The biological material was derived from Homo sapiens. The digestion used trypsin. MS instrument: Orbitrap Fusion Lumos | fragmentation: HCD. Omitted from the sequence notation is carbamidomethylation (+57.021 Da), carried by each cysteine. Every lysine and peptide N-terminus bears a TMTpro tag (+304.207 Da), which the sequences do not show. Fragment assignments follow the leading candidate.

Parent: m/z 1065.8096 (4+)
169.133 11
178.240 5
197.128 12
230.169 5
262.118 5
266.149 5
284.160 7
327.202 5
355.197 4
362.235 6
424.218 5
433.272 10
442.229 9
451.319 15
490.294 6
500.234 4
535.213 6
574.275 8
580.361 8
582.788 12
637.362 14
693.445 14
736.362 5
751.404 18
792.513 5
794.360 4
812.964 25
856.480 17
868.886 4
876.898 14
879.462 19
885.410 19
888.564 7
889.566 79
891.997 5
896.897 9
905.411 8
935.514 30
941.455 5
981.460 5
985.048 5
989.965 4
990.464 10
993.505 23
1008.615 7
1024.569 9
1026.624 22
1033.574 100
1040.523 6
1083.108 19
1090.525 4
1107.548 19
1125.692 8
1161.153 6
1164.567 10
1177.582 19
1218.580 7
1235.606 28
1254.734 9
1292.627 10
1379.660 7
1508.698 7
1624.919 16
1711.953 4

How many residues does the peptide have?
Length: 37 residues.

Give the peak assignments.
451.32,y1
580.36,y2
693.45,y3
792.51,y4
889.57,y5
1026.62,y6
1125.69,y7
1254.73,y8
1624.92,y12
812.96,y12++
1711.95,y13
856.48,y13++
892.00,y14++
935.51,y15++
985.05,y16++
1033.57,y17++
1083.11,y18++
1161.15,y20++
362.24,b1
433.27,b2
490.29,b3
637.36,b4
751.40,b5
879.46,b6
993.51,b7
1107.55,b8
1164.57,b9
1235.61,b10
1292.63,b11
1379.66,b12
1508.70,b13
1008.62,y6-H2O
1024.57,y17-H2O++
1090.53,b8-NH3
1218.58,b10-NH3
169.13,int VP-CO
197.13,int VP
262.12,int FN
266.15,int PVS-H2O
284.16,int PVS
327.20,int GLGV
355.20,int PVSA
442.23,int PVSAS
500.23,int PSSVE

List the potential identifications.
GAGFNQNNGAGSENFGLGVVPVSASPSSVEVHPVLEK, probability 0.99

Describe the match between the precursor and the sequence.
The deviation from the calculated m/z of 1065.8100 is -0.4 ppm.

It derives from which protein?
YTH domain-containing family protein 3 (YTHDF3, Q7Z739), residues 361 to 397.

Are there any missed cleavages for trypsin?
None.

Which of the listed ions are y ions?
y1, y2, y3, y4, y5, y6, y7, y8, y12, y13, y14, y15, y16, y17, y18 and y20.